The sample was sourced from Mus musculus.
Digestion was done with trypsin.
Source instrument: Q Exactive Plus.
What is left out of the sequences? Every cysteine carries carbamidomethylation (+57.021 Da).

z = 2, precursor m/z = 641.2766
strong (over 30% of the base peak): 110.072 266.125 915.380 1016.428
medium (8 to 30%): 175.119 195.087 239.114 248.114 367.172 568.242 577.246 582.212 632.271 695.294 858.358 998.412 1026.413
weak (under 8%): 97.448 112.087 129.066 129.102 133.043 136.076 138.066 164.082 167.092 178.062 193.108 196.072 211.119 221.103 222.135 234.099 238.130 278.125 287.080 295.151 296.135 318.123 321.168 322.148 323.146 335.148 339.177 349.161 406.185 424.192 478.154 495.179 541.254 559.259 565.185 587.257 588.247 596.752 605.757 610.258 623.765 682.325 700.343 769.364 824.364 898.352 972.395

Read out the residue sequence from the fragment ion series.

Since the precursor at m/z 641.2766 has charge 2+, its neutral mass is 1280.539 Da.

Reading from the C-terminal end, the y series starts at water plus a proton (19.018):
y1 175.119: +156.101 = R
y2 335.148: +160.029 = C(+57.02)
y3 495.179: +160.031 = C(+57.02)
y4 582.212: +87.033 = S
y5 695.294: +113.082 = L/I
y6 858.358: +163.064 = Y
y7 915.380: +57.022 = G
y8 1016.428: +101.048 = T
Step from the final y ion to the whole peptide (MH+): 265.12 = a gap (could be H + Q, in either order)

From the N-terminus, the b series, with one proton (1.007) as its origin:
b(n) 129.066: +128.059 = a gap (could be Q, or A + G, in either order)
b(n) 266.125: +137.059 = H
b(n) 367.172: +101.047 = T
b(n) 424.192: +57.020 = G
b(n) 587.257: +163.065 = Y
b(n) 700.343: +113.086 = L/I

So far the sequence reads {128.059}HTGYLSCCR, with masses in place of the unread parts. L is written for L/I.

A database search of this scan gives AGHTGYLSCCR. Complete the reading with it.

AG weighs 128.059, for the gap of 128.059.
Whole peptide: calculated 1280.539 Da, measured 1280.539.

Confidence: 0.99
Identified fragments: 175.12 -> y(1), 335.15 -> y(2), 495.18 -> y(3), 582.21 -> y(4), 695.29 -> y(5), 858.36 -> y(6), 915.38 -> y(7), 1016.43 -> y(8), 577.25 -> y(9)++, 605.76 -> y(10)++, 129.07 -> b(2), 266.13 -> b(3), 367.17 -> b(4), 424.19 -> b(5), 587.26 -> b(6), 700.34 -> b(7), 318.12 -> y(2)-NH3, 478.15 -> y(3)-NH3, 565.19 -> y(4)-NH3, 898.35 -> y(7)-NH3, 998.41 -> y(8)-H2O, 568.24 -> y(9)-H2O++, 596.75 -> y(10)-H2O++, 248.11 -> b(3)-H2O, 349.16 -> b(4)-H2O, 406.19 -> b(5)-H2O, 682.33 -> b(7)-H2O, 769.36 -> b(8)-H2O, 238.13 -> a(3), 339.18 -> a(4), 559.26 -> a(6), 632.27 -> precursor-H2O++, 167.09 -> int. GH-CO, 195.09 -> int. GH, 211.12 -> int. HT-CO, 221.10 -> int. HT-H2O, 239.11 -> int. HT, 278.13 -> int. GHT-H2O, 296.14 -> int. GHT, 110.07 -> immonium H, 112.09 -> immonium R-NH3, 133.04 -> immonium C(cam), 136.08 -> immonium Y